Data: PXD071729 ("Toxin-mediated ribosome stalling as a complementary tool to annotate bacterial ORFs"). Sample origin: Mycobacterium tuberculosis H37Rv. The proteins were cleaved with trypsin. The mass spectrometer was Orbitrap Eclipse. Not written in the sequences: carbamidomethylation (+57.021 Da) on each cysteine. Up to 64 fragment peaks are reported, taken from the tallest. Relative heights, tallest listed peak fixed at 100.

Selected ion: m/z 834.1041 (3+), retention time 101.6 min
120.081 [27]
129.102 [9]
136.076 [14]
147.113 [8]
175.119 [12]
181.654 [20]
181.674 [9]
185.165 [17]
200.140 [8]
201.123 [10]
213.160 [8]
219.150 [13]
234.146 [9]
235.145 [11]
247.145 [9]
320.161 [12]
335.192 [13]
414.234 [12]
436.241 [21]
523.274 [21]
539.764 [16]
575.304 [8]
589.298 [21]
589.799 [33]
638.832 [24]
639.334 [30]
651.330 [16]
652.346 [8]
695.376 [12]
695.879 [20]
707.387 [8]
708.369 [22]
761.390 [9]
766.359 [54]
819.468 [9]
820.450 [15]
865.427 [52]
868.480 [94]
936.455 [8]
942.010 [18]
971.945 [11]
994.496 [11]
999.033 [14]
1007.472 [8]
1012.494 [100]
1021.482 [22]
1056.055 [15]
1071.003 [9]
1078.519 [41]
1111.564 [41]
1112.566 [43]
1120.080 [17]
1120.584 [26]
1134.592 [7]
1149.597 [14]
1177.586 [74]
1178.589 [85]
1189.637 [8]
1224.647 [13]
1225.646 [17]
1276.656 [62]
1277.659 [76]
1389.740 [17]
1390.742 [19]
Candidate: AAVSELHPDSAVVLVFVDQSTTSK
Probability: 0.99
Modified residues: none; Elemental formula: C110H178N28O38; Theoretical neutral mass: 2499.2857 Da; Bond coverage: 15 of 23; Protein match: Uncharacterized protein Rv1362c (Rv1362c, P9WM01); Taxon: Mycobacterium tuberculosis; Precursor neutral mass: 2499.290 Da; Order not shown by the fragments: A1-H7, P8-S10
Peak labels:
y1+: 147.113
y2+: 234.146
y3+: 335.192
y4+: 436.241
y5+: 523.274
y6+: 651.330
y7+: 766.359
y8+: 865.427
y9+: 1012.494
y10+: 1111.564
y11+: 1224.647
b7+: 708.369
b10+: 1007.472
b11+: 1078.519
b11++: 539.764
b12+: 1177.586
b12++: 589.298
b13+: 1276.656
b13++: 638.832
b14+: 1389.740
b14++: 695.376
y1-H2O+: 129.102
a12+: 1149.597
int VL-CO: 185.165
int VL: 213.160
int VF-CO: 219.150
int VF: 247.145
imm F: 120.081
b13++ 13C: 639.334
y10+ 13C: 1112.566
b12+ 13C: 1178.589
y11+ 13C: 1225.646
b13+ 13C: 1277.659
b14+ 13C: 1390.742